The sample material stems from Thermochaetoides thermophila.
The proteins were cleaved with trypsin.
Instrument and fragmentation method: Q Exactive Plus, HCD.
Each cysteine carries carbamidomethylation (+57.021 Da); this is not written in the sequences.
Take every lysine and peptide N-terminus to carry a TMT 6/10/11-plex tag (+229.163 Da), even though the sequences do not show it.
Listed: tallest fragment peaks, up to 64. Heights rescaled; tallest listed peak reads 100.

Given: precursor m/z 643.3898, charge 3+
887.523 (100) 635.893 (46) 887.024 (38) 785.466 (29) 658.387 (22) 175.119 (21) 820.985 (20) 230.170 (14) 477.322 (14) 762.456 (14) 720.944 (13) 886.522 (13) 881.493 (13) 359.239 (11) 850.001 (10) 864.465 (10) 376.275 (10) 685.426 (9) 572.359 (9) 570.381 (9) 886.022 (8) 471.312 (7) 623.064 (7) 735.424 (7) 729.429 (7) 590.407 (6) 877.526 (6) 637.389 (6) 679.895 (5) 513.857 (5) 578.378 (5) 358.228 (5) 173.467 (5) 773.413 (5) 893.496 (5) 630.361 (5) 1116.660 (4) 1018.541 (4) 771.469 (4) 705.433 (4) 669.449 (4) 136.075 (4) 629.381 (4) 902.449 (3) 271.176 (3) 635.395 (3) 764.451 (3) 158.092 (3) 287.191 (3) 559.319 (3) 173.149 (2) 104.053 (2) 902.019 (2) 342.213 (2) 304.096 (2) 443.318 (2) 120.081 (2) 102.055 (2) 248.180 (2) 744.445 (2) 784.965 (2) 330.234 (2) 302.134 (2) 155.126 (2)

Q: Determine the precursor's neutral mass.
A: The m/z less the proton mass (1.00728), all multiplied by 3, is 1927.148 Da.

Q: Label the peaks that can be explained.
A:
y1 +R 175.12
y3 +AL 359.24
y5 +AE 559.32
y6 +V 658.39
y7 +D 773.41
y8 +E 902.45
y9(2+) +K 630.36
y10(2+) +V 679.90
y11(2+) +V 729.43
b1 +G 287.19
b2 +A 358.23
b3 +I 471.31
b4 +V 570.38
b5 +V 669.45
b6(2+) +K 513.86
b7(2+) +E 578.38
b8(2+) +D 635.89
b9(2+) +V 685.43
b10(2+) +A 720.94
b11(2+) +E 785.47
b12(2+) +A 820.99
b13(2+) +L 877.53
y1-NH3 158.09
y2-NH3 271.18
y3-NH3 342.21
a2 330.23
a3 443.32
prec-H2O(3+) 637.39
imm(E) 102.06
cleaved tag 230.17

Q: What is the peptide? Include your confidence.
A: GAIVVKEDVAEALR
Confidence: very strong, 99%